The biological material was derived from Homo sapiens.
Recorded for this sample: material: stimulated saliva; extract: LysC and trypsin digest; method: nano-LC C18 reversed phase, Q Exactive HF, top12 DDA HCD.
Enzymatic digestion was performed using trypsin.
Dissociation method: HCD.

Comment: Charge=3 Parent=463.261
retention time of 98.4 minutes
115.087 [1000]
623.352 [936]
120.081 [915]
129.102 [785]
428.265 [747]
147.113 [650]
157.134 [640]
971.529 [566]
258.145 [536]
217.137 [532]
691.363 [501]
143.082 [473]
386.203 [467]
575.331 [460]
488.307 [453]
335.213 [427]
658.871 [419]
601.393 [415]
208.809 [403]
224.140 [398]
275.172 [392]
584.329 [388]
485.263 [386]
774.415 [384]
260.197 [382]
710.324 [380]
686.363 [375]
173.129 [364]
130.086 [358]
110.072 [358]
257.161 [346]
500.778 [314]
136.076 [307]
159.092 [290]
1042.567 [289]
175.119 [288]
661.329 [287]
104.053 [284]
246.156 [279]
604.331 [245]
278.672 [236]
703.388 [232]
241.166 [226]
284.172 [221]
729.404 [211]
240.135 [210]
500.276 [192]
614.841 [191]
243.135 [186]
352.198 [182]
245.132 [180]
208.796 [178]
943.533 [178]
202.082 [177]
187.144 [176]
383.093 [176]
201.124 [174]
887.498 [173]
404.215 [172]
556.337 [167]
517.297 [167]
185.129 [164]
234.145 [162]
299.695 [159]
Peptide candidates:
1) AAWRVLSSIEQK, confident
Calculated mass: 1386.7619 Da; Cleavages seen: 10 of 11; From protein: 14-3-3 protein sigma (SFN, P31947); Position in protein: 57-68; Protein's organism: Homo sapiens; Neutral mass: 1386.761 Da
Interpreted peaks:
mz,ion
115.087,a2
129.102,y1-18
130.086,y1-17
143.082,b2
147.113,y1
159.092,immonium W
243.135,b4^2
257.161,y2-18
258.145,y2-17
275.172,y2
386.203,y3-18
404.215,y3
485.263,b4
500.276,y4-17
517.297,y4
556.337,a5
584.329,b5
604.331,y5
614.841,y10-17^2
623.352,y10^2
658.871,y11^2
691.363,y6